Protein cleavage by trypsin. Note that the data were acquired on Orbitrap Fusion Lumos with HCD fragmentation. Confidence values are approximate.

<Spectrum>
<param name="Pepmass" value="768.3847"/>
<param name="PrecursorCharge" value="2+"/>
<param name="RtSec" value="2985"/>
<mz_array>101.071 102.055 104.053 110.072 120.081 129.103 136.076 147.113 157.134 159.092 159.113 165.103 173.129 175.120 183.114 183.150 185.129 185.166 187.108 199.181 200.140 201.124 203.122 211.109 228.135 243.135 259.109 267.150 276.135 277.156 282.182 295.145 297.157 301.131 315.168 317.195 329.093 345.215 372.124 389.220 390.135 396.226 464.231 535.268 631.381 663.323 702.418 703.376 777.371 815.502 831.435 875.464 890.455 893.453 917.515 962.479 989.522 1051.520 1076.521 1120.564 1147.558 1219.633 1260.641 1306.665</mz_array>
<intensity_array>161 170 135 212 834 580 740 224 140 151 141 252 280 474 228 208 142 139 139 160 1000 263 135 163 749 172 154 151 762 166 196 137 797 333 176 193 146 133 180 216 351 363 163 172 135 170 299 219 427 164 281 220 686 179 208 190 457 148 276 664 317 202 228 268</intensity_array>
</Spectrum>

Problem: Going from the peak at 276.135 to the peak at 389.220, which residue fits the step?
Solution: For a gap of 113.085, the match is leucine or isoleucine (L/I), with residue mass 113.084.

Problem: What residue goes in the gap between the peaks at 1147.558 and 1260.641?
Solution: Delta = 113.083; match: leucine or isoleucine (L/I) (residue mass 113.084).

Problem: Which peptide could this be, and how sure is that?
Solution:
1) FQLANMQTAVDAAR [0.99]

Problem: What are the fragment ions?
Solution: 175.12: y(1); 317.20: y(3); 703.38: y(7); 831.44: y(8); 962.48: y(9); 1076.52: y(10); 1147.56: y(11); 1260.64: y(12); 276.14: b(2); 389.22: b(3); 259.11: b(2)-NH3; 101.07: Imm-Q; 104.05: Imm-M; 120.08: Imm-F

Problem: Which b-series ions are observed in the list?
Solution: b2 and b3.

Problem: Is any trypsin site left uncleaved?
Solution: No, none.

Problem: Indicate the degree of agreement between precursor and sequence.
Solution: Theoretical m/z = 768.3854, thus error = -0.9 ppm.